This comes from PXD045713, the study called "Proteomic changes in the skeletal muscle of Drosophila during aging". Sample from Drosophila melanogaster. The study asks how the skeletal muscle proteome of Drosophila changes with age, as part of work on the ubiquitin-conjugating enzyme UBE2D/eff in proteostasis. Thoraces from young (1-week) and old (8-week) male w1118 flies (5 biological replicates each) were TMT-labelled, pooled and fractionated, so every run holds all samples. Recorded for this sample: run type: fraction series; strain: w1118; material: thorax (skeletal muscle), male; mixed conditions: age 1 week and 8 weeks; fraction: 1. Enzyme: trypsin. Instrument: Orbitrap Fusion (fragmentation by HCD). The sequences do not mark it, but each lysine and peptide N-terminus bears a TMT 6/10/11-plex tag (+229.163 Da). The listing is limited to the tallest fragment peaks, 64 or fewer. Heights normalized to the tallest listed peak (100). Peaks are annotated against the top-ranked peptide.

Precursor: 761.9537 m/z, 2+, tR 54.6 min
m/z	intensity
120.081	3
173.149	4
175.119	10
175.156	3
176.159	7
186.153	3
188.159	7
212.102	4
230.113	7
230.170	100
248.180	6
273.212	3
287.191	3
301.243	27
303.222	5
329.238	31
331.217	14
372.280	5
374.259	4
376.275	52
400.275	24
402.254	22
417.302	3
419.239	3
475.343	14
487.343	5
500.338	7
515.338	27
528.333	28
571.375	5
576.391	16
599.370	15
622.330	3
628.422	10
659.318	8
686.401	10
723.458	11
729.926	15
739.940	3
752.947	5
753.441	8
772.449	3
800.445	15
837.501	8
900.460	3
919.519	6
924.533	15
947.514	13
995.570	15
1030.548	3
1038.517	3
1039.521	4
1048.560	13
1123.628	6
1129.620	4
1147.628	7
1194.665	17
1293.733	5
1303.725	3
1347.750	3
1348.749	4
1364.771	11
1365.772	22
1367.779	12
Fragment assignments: 376.275 y1, 475.343 y2, 576.391 y3, 723.458 y4, 837.501 y5, 924.533 y6, 995.570 y7, 1123.628 y8, 1194.665 y9, 329.238 b1, 400.275 b2, 528.333 b3, 599.370 b4, 686.401 b5, 800.445 b6, 947.514 b7, 1048.560 b8, 1147.628 b9, 1030.548 b8-H2O, 1129.620 b9-H2O, 301.243 a1, 372.280 a2, 500.338 a3, 571.375 a4, 772.449 a6, 919.519 a7, 752.947 p-H2O^2+, 753.441 p-NH3^2+, 120.081 imm. F, 230.170 intact tag
Rank 1: VAQASNFTVK
Certainty: 99%
PTMs: only the fixed ones
Formula: C63[13C]8H117N15[15N]2O19
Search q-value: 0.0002
From protein: LD29322p (Dmel\CG8507, Q9VH64)
Observed mass: 1521.893 Da